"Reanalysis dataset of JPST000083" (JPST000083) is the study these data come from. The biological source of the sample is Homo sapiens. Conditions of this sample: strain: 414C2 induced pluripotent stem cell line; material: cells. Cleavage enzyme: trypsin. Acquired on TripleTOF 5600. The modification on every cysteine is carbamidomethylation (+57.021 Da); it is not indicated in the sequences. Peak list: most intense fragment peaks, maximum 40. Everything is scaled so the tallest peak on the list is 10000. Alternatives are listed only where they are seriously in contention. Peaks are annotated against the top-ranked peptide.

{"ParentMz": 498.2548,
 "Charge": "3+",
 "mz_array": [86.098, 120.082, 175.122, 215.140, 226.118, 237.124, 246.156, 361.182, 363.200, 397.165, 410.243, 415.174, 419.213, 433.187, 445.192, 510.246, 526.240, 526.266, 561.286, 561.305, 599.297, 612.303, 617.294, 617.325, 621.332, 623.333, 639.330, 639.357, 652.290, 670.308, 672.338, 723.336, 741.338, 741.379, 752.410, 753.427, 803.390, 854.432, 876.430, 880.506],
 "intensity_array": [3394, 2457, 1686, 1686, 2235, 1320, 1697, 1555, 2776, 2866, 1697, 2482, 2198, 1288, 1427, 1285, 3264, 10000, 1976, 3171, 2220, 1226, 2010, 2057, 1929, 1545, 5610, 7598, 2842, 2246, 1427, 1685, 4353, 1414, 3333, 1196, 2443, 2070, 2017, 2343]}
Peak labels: 175.122 [y1]; 363.200 [y3]; 526.266 [y4]; 639.357 [y5]; 880.506 [y8]; 445.192 [b4]; 670.308 [b7]; 741.338 [b8]; 854.432 [b9]; 621.332 [y5-H2O]; 617.325 [y12-NH3++]; 652.290 [b7-H2O]; 723.336 [b8-H2O]; 215.140 [a2]; 226.118 [int(PAG)]; 410.243 [int(PAGAI)]; 86.098 [Imm-L/I]
ID: ELSDPAGAIIYTSR
Posterior probability: 0.90
Elemental formula: C65H105N17O23 | Calculated mass: 1491.7569 Da | Precursor error: -9.6 ppm | Intensity explained: 51% | From protein: Phosphoribosylformylglycinamidine synthase (PFAS, O15067) | Protein positions: 528-541 | Protein's organism: Homo sapiens | Neutral mass: 1491.743 Da | Residues the ladder does not order: E1-D4, P5-A6, T12-S13